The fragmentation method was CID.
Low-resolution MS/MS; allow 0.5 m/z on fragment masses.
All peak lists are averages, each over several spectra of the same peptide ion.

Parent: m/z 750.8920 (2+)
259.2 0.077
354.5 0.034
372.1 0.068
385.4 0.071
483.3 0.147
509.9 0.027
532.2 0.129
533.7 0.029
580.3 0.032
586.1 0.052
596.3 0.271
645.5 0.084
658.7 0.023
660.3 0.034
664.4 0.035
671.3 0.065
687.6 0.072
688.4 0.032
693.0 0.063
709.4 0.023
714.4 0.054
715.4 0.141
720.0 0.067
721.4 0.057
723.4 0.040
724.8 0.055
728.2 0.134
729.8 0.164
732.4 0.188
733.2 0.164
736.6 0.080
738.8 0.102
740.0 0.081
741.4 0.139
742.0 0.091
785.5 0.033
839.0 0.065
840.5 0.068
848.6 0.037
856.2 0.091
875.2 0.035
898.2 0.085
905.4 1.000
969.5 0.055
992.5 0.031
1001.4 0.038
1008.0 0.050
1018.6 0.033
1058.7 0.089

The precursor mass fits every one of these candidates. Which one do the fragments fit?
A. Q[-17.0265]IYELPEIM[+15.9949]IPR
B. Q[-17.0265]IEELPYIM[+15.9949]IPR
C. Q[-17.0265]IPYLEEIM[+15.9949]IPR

B, namely Q[-17.0265]IEELPYIM[+15.9949]IPR.

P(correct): 0.99
Fragment annotation: 385.4: y3 | 532.2: y4 | 645.5: y5 | 905.4: y7 | 1018.6: y8 | 509.9: y8(2+) | 483.3: b4 | 596.3: b5 | 856.2: b7 | 969.5: b8 | 742.0: parent-H2O(2+)